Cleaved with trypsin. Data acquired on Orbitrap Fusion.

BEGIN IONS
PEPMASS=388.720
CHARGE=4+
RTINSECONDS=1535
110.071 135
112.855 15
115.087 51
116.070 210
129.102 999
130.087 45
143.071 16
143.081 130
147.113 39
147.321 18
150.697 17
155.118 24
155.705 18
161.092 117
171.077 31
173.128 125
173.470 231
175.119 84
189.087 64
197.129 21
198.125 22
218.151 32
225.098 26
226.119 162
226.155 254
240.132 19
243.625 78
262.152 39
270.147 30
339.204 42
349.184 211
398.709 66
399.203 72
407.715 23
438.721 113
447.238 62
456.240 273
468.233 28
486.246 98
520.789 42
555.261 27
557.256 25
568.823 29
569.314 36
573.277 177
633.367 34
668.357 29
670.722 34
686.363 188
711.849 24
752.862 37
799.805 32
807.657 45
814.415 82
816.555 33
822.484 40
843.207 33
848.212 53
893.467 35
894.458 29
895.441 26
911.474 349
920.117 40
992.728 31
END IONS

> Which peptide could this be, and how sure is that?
{"STVKPKPQLSHSSR": "secure, 99%"}

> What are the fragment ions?
110.071 -> Imm-H | 161.092 -> a2 | 171.077 -> b2-H2O | 175.119 -> y1 | 189.087 -> b2 | 198.125 -> internal-PQ-CO | 225.098 -> internal-SH | 226.119 -> internal-PQ | 226.155 -> internal-KP | 243.625 -> y4++ | 262.152 -> y2 | 270.147 -> b3-H2O | 339.204 -> internal-PQL | 349.184 -> y3 | 398.709 -> y7-H2O++ | 399.203 -> y7-NH3++ | 407.715 -> y7++ | 447.238 -> y8-H2O++ | 456.240 -> y8++ | 468.233 -> y4-H2O | 486.246 -> y4 | 555.261 -> y5-H2O | 568.823 -> y10++ | 573.277 -> y5 | 668.357 -> y6-H2O | 686.363 -> y6 | 814.415 -> y7 | 893.467 -> y8-H2O | 894.458 -> y8-NH3 | 911.474 -> y8